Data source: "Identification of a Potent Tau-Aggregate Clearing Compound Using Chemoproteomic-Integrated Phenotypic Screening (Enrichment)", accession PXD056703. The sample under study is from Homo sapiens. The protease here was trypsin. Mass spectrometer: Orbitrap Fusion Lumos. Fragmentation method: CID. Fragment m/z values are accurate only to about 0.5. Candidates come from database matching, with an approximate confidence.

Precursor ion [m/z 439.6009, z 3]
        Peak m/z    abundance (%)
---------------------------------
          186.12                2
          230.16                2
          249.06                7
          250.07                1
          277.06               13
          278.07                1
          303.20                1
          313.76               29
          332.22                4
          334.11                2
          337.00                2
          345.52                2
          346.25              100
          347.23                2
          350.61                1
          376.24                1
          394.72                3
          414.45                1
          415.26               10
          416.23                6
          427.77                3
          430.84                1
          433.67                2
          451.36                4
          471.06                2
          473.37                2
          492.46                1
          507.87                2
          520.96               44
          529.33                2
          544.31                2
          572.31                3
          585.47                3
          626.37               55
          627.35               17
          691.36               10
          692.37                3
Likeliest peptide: FEGK[+229.1629]PLLQR
Reliability: very high, 99%
Close rivals: none found
Elemental formula: C58[13C]4H102N15[15N]O15; Monoisotopic mass: 1315.7815 Da; Organism: Homo sapiens; Order not fixed by the main ion series: none
Peak labels: a2 = 249.06, b2 = 277.06, y5 2+ = 313.76, b3 = 334.11, b4 2+ = 346.25, b5 2+ = 394.72, b6 2+ = 451.36, b7 2+ = 507.87, y7 2+ = 520.96, y4 = 529.33, b8 2+ = 572.31, y8 2+ = 585.47, y5 = 626.37, y5 M+1 = 627.35, b4 = 691.36, b4 M+1 = 692.37